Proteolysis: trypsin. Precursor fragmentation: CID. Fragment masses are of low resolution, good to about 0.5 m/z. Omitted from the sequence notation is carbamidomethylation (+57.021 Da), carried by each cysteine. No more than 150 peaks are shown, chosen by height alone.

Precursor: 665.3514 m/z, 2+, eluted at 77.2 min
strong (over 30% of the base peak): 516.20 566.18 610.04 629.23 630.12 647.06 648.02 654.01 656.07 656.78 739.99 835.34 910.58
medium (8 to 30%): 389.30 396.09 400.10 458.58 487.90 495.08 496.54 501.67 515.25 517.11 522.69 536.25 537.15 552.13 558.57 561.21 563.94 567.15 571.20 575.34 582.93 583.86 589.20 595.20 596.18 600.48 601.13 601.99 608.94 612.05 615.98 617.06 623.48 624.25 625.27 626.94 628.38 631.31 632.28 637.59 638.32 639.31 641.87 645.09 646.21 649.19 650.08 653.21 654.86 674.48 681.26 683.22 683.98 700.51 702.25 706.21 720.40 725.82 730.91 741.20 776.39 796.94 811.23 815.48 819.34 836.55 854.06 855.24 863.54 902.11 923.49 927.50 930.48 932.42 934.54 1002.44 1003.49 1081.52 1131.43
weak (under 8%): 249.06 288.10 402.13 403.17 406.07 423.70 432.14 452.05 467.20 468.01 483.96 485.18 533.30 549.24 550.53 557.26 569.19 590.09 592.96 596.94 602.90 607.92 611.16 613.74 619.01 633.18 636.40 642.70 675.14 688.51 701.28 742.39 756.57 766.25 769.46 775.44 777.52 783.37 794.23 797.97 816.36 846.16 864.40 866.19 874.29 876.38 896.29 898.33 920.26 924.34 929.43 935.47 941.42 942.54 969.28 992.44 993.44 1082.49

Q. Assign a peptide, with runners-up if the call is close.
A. (-17.03)-QHFVDALFTLR [99%]

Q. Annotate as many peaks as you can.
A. 288.10 = y2 | 389.30 = y3 | 536.25 = y4 | 720.40 = y6 | 835.34 = y7 | 934.54 = y8 | 1081.52 = y9 | 249.06 = b2 | 396.09 = b3 | 495.08 = b4 | 610.04 = b5 | 681.26 = b6 | 794.23 = b7 | 941.42 = b8 | 467.20 = a4 | 656.07 = parent-H2O^2 | 611.16 = b5 iso1 | 935.47 = y8 iso1 | 942.54 = b8 iso1 | 1082.49 = y9 iso1

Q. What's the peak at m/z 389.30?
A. The identity of the m/z 389.30 peak is y3: the last 3 residues (TLR), charge 1+.

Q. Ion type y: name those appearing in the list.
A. y2, y3, y4, y6, y7, y8 and y9.